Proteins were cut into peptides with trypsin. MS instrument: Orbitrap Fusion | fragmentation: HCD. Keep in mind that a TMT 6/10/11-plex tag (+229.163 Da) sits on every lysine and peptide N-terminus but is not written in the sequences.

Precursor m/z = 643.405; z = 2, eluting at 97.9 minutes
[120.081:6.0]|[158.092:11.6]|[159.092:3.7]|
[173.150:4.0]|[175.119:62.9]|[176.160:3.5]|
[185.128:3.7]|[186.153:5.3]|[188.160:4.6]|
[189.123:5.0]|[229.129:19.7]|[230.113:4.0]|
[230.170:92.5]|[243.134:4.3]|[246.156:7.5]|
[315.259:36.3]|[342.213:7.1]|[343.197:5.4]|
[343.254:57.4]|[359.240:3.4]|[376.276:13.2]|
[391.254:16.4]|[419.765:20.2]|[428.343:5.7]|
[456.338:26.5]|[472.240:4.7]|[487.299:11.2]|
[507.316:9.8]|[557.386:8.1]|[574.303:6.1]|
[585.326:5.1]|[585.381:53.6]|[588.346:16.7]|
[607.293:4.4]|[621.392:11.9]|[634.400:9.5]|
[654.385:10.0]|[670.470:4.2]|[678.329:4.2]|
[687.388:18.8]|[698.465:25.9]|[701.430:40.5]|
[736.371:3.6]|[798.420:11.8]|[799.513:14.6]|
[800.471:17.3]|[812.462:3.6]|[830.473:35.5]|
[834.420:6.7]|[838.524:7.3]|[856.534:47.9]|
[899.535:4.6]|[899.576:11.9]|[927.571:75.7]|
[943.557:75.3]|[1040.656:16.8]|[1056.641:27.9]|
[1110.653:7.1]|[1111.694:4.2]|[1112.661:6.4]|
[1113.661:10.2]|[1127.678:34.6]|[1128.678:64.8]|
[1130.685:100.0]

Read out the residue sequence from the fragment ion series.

From precursor m/z 643.405 and charge 2+, the neutral mass comes to 1284.795 Da.

Starting from water plus a proton (19.018), the y series reads from the C-terminus:
y1 175.119: +156.101 = R
y2 246.156: +71.037 = A
y3 359.240: +113.084 = L/I
y ion 487.299: +128.059 = a gap (could be Q, or A + G, in either order)
y ion 588.346: +101.047 = T
y ion 701.430: +113.084 = L/I
y ion 830.473: +129.043 = E
y ion 943.557: +113.084 = L/I
From the last y ion to the whole peptide (MH+): 342.25 = L/I with the terminal +229.16

b ladder, starting at 1.007 for a proton, read from the N-terminus:
b1 343.254: +342.247 = L/I with the terminal +229.16
b2 456.338: +113.084 = L/I
b3 585.381: +129.043 = E
b4 698.465: +113.084 = L/I
b5 799.513: +101.048 = T
b6 856.534: +57.021 = G
b7 927.571: +71.037 = A
b8 1040.656: +113.085 = L/I
b9 1111.694: +71.038 = A
From the final b ion to the full peptide (MH+, water subtracted): 156.10 = R

LLELTGAIAR matches; calculated mass 1284.797 Da. Telling L from I takes more than these masses.

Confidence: 0.99
Ions assigned: y1-17 = 158.092; y1 = 175.119; int. AI = 185.128; y2-17 = 229.129; int. TGA = 230.113; intact tag = 230.170; int. LE = 243.134; y2 = 246.156; a1 = 315.259; y3-17 = 342.213; int. LTGA = 343.197; b1 = 343.254; y3 = 359.240; a2 = 428.343; b2 = 456.338; y5 = 487.299; a3 = 557.386; b3 = 585.381; y6 = 588.346; prec-18^2 = 634.400; a4 = 670.470; b4 = 698.465; y7 = 701.430; b5 = 799.513; y8-18 = 812.462; y8 = 830.473; b6-18 = 838.524; b6 = 856.534; a7 = 899.576; b7 = 927.571; y9 = 943.557; b8 = 1040.656; b9 = 1111.694